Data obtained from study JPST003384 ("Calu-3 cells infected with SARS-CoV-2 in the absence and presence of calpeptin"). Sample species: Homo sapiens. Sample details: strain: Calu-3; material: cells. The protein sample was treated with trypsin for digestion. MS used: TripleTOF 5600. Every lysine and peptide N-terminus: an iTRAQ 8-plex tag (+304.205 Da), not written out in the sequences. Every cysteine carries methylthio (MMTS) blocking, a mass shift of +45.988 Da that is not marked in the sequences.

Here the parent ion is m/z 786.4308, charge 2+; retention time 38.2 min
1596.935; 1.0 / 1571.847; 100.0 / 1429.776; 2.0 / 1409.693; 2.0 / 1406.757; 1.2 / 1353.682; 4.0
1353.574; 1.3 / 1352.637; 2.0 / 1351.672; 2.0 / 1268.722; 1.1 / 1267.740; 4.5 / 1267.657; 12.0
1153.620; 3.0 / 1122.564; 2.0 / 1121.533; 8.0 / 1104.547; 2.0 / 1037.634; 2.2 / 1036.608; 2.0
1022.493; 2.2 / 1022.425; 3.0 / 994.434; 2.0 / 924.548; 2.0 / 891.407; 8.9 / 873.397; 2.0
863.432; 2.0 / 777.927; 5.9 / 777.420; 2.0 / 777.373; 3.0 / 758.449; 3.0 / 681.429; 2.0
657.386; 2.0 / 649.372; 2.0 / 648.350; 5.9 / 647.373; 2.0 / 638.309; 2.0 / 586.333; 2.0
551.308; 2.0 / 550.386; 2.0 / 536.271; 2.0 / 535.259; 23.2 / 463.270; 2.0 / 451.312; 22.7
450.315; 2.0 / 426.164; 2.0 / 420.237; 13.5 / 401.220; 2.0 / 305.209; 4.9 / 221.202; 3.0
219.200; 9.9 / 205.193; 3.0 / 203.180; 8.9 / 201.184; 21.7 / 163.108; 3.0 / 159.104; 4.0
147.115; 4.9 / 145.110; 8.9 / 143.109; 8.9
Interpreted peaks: intact tag 305.209, b1 420.237, y1 451.312, b2 535.259, y2 550.386, b3 648.350, y3 681.429, prec-18^2 777.420, prec-17^2 777.927, b6 1022.493, b7 1121.533, prec 1571.847
Proposed peptide: DDIENMVK
How sure: 99%
PTMs: only the fixed ones; Elemental formula: C53[13C]14H114N16[15N]2O22S; Precursor error: -1.0 ppm; Source protein: Stress-70 protein, mitochondrial (HSPA9, P38646); Residues: 556-563; Residues whose order the peaks leave open: E4-N5